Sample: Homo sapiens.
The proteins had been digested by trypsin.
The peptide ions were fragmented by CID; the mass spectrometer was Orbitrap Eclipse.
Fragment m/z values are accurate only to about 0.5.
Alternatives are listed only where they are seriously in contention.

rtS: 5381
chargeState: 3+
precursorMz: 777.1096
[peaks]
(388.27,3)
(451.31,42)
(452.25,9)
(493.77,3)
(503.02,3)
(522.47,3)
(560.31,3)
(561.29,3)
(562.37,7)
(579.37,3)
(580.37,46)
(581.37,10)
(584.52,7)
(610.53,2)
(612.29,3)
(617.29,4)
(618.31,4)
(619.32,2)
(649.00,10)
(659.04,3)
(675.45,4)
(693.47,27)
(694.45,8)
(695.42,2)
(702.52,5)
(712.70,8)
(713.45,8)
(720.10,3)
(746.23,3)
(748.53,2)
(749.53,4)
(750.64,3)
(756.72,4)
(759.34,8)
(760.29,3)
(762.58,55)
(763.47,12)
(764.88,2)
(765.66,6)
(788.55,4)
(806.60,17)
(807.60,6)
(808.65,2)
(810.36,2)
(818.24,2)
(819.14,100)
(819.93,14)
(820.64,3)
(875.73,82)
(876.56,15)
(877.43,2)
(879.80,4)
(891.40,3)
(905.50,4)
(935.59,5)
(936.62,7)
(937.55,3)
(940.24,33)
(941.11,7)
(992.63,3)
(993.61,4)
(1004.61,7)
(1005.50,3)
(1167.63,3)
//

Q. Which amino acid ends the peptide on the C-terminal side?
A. K, lysine.

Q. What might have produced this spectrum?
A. [TMTpro]-ADIDATLYEQVILEK[TMTpro] - almost certain, 99%

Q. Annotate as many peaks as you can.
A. 451.31 (y1+ +K[TMTpro]); 580.37 (y2+ +E); 693.47 (y3+ +L); 806.60 (y4+ +I); 720.10 (y9++); 891.40 (b6+); 1004.61 (b7+ +L); 1167.63 (b8+ +Y); 649.00 (b9++ +E); 762.58 (b11++ +QV); 819.14 (b12++ +I); 875.73 (b13++ +L); 940.24 (b14++ +E); 562.37 (y2-H2O+); 675.45 (y3-H2O+); 788.55 (y4-H2O+); 452.25 (y1+ 13C); 581.37 (y2+ 13C); 694.45 (y3+ 13C); 807.60 (y4+ 13C); 1005.50 (b7+ 13C)

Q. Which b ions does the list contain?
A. b6, b7, b8, b9, b11, b12, b13 and b14.